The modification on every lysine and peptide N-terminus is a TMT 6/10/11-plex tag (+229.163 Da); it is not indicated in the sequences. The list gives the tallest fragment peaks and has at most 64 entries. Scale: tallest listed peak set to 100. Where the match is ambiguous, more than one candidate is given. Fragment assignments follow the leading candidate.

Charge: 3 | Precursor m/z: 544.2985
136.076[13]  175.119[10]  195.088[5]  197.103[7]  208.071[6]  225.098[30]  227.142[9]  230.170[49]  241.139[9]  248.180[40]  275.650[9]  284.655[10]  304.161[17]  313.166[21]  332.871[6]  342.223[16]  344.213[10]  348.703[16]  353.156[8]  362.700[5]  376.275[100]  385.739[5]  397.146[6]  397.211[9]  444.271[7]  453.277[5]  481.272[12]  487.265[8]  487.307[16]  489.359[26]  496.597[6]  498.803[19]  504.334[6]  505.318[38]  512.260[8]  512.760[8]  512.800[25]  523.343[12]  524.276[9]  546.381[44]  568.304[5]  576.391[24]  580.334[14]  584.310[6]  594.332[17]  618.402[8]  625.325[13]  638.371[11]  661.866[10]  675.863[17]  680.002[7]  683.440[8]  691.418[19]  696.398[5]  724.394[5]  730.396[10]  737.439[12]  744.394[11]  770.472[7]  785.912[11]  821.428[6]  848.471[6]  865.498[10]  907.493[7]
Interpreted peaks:
230.170,intact tag
241.139,b2 2+
275.650,b3-H2O 2+
284.655,b3 2+
304.161,b4-H2O 2+
313.166,b4 2+
344.213,b1
362.700,b5 2+
376.275,y1
397.211,b6-H2O 2+
453.277,a2
481.272,b2
489.359,y2
568.304,b3
576.391,y3
625.325,b4
691.418,y4
696.398,a5
724.394,b5
907.493,y6
Sequence: NHSGVSEDSLK
Confidence: 0.99
Could also be: -
Chemical formula: C63[13C]8H117N17[15N]2O24 | Calculated monoisotopic mass: 1629.8728 Da | Matched intensity: 39% | Organism: Drosophila melanogaster | Measured neutral mass: 1629.874 Da

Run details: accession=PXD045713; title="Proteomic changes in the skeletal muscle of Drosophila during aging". Sample from Drosophila melanogaster. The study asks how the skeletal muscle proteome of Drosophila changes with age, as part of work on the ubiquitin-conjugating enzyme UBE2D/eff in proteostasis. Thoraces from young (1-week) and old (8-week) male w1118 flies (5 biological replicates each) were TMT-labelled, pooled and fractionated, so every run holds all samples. Conditions of this sample: run type: fraction series; strain: w1118; material: thorax (skeletal muscle), male; mixed conditions: age 1 week and 8 weeks; fraction: 6. Digestion: trypsin. MS/MS on Orbitrap Fusion, fragmentation by HCD.